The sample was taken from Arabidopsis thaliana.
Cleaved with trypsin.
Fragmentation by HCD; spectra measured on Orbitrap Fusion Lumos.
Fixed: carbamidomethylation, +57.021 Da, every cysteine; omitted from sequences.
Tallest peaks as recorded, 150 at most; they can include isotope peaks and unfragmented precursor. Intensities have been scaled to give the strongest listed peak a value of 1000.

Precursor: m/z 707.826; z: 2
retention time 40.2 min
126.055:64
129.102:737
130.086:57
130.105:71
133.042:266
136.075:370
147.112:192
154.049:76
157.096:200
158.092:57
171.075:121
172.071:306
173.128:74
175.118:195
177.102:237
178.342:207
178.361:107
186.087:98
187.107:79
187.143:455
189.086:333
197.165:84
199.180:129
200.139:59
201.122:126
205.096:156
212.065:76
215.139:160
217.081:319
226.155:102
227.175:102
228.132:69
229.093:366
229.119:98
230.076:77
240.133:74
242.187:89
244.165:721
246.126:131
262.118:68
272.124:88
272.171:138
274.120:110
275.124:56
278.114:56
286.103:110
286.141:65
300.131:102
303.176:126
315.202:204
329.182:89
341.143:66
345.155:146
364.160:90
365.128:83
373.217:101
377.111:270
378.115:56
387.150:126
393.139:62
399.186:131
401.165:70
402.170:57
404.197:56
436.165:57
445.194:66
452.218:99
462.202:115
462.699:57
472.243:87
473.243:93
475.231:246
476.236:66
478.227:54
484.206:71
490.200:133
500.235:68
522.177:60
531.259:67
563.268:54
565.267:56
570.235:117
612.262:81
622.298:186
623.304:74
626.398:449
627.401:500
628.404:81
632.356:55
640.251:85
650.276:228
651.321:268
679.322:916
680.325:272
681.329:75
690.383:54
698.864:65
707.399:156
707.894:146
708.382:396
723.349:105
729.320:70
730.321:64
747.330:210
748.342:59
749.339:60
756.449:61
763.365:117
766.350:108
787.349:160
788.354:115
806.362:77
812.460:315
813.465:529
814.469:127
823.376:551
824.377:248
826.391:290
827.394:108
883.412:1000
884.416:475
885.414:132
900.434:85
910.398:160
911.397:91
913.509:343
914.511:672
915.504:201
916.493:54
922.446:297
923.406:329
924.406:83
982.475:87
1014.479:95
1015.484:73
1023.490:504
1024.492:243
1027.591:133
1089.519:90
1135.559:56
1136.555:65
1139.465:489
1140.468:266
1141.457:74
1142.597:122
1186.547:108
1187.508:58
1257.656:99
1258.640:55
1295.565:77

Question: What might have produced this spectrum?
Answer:
1) NGGYTVGDFMTPR [99%]

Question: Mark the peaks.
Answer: y1 = 175.118 | y2 = 272.171 | y3 = 373.217 | y5 = 651.321 | y6 = 766.350 | y7 = 823.376 | y8 = 922.446 | y9 = 1023.490 | y10 = 1186.547 | y11++ = 622.298 | b2 = 172.071 | b3 = 229.093 | y1-NH3 = 158.092 | y6-H2O = 748.342 | y6-NH3 = 749.339 | y7-NH3 = 806.362 | b3-NH3 = 212.065 | imm. Y = 136.075 | y7 iso1 = 824.377 | y9 iso1 = 1024.492

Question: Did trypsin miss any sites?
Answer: None present.

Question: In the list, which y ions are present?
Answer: y1, y2, y3, y5, y6, y7, y8, y9, y10 and y11.